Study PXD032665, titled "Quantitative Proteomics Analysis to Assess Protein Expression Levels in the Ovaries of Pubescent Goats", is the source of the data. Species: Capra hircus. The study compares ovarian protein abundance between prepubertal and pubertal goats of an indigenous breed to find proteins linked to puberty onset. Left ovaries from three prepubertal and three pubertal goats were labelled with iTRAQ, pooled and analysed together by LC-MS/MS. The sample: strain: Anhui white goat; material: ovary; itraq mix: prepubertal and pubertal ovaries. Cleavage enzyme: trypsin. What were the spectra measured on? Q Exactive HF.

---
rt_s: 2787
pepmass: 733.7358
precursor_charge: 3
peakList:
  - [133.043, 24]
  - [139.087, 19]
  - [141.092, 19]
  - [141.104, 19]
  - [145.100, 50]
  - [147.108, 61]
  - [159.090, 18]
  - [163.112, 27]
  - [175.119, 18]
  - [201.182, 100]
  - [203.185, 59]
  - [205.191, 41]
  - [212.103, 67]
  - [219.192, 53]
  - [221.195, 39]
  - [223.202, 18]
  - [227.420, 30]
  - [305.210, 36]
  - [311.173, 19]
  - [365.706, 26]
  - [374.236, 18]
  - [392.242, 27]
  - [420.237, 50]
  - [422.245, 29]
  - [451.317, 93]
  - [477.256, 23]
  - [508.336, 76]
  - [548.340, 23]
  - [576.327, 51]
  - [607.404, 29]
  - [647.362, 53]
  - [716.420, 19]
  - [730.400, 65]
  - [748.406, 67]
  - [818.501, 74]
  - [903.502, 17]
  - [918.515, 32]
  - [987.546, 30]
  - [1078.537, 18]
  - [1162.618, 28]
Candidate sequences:
1. (itraq8)-DGVATIGC(cam)VGFPNVGK(itraq8) (0.99)
Chemical formula: C83[13C]14H159N25[15N]2O28S
Theoretical neutral mass: 2198.1979 Da
Share of listed intensity explained: 50%
Bonds covered: 11 of 15
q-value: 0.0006
Observed mass: 2198.186 Da
Annotation: 133.043 imm. C(cam) | 212.103 internal PN | 305.210 intact tag | 392.242 a1+ | 420.237 b1+ | 451.317 y1+ | 477.256 b2+ | 508.336 y2+ | 576.327 b3+ | 607.404 y3+ | 647.362 b4+ | 730.400 b5-H2O+ | 748.406 b5+ | 818.501 y5+ | 918.515 b7+ | 1078.537 b8+